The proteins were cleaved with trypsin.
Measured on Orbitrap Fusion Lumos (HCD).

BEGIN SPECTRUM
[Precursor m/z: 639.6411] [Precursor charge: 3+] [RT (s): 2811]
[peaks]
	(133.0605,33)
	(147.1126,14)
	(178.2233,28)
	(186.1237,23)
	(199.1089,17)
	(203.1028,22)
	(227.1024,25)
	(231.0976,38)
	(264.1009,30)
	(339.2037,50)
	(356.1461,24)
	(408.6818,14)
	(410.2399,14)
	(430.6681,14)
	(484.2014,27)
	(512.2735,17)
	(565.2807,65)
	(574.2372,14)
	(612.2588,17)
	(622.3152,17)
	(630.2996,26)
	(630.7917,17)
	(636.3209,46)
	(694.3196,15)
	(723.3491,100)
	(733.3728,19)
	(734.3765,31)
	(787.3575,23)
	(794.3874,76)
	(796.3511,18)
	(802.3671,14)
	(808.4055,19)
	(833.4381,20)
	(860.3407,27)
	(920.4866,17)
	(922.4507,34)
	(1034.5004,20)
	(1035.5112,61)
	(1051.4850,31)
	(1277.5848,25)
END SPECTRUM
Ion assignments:
ion	m/z
internal-PE-28	199.1089
a2	203.1028
internal-PE	227.1024
b2	231.0976
internal-PIQ	339.2037
internal-PEE	356.1461
internal-APIQ	410.2399
b5	512.2735
y5	565.2807
b6-18	622.3152
y12-18^2+	630.2996
y12-17^2+	630.7917
y6	636.3209
y13-18^2+	694.3196
y7	723.3491
y8	794.3874
y15^2+	808.4055
y9	922.4507
y10	1051.4850
y12	1277.5848
Top candidate: TEAPIQPEEQASASMTAR, probability 99%
Monoisotopic mass: 1915.8946 Da
Bonds covered: 10 of 17
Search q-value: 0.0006
Measured neutral mass: 1915.901 Da